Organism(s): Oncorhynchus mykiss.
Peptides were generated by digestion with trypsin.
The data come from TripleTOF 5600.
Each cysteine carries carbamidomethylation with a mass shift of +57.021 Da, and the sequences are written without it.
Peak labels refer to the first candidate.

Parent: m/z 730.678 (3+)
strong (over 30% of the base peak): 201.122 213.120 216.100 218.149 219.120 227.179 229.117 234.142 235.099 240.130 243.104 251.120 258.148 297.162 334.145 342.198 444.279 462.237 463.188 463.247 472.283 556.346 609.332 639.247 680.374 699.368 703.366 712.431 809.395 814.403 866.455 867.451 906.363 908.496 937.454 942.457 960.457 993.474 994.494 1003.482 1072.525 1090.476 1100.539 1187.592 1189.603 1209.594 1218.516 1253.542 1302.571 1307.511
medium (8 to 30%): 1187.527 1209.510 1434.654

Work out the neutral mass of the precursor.
2189.012 Da, found by subtracting 1.00728 from the m/z and multiplying the difference by 3.

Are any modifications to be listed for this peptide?
No, nothing to report.

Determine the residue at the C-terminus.
Lysine (K)

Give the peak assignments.
y2 +SK 234.142
y5 +FDI 609.332
y6 +A 680.374
y7 +E 809.395
y8 +Q 937.454
y9 +Y 1100.539
y10 +S 1187.592
y11 +D 1302.571
b2 +KE 258.148
b4 +TI 472.283
b9 1003.482
b11 +SY 1253.542
b2-18 240.130
int. AFD 334.145
int. EAFD 463.188

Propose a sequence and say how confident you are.
KETISNSQDSYQEAFDISK (99%)

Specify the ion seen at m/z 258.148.
The ion observed at m/z 258.148 is b2. It represents the first 2 residues (KE), charge 1+.

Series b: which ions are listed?
b2, b4, b9 and b11.